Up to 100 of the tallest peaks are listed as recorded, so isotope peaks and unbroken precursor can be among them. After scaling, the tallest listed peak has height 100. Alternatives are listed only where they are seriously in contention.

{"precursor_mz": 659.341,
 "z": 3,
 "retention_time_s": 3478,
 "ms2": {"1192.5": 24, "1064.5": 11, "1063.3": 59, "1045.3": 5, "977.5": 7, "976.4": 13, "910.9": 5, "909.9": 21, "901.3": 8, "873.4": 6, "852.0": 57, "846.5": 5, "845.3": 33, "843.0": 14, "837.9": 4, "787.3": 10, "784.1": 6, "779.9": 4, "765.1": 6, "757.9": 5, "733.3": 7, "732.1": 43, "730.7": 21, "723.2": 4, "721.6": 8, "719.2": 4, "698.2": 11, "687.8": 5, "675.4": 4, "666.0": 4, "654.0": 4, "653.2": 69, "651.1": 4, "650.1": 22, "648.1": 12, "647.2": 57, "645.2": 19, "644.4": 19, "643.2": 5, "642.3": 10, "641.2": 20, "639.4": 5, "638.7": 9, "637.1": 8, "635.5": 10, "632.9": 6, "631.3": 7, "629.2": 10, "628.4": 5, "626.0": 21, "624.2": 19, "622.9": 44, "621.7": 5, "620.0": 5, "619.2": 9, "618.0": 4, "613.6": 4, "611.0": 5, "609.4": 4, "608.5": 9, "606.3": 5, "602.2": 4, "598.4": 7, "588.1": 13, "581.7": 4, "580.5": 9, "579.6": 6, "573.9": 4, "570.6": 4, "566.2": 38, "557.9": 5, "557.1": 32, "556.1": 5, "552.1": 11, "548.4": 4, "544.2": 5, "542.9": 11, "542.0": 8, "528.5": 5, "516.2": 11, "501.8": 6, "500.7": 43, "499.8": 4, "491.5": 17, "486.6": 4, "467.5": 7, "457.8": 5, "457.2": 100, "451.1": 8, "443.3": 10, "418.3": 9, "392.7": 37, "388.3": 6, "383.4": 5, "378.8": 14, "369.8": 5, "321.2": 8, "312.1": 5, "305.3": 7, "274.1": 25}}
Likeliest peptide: [TMTpro]-NK[Succinyl]HESMISELEVR (prob. 0.90)
Mods: a TMTpro tag on the N-terminus and succinylation on K2
Formula: C77[13C]7H139N21[15N]2O29S
Theoretical neutral mass: 1975.0005 Da
Share of listed intensity explained: 60%
Bonds covered: 11 of 12
Taxon: Homo sapiens
Neutral mass: 1975.001 Da
Peak assignments:
- 274.1: y2
- 392.7: b3^2+
- 457.2: b4^2+
- 500.7: b5^2+
- 516.2: y4
- 557.1: b6-18^2+
- 566.2: b6^2+
- 619.2: a2
- 622.9: b7^2+
- 629.2: b2-18
- 645.2: y5
- 647.2: b2
- 648.1: b2 iso1
- 653.2: precursor-18^3+
- 730.7: b9^2+
- 732.1: y6
- 733.3: y6 iso1
- 787.3: b10^2+
- 843.0: b11-18^2+
- 845.3: y7
- 846.5: y7 iso1
- 852.0: b11^2+
- 901.3: b12^2+
- 976.4: y8
- 977.5: y8 iso1
- 1063.3: y9
- 1064.5: y9 iso1
- 1192.5: y10

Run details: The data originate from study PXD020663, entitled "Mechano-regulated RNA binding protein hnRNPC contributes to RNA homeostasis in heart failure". Source species: Homo sapiens. The protein sample was treated with trypsin for digestion. Note that the data were acquired on Orbitrap Fusion Lumos with CID fragmentation. Fragment m/z values are accurate only to about 0.5.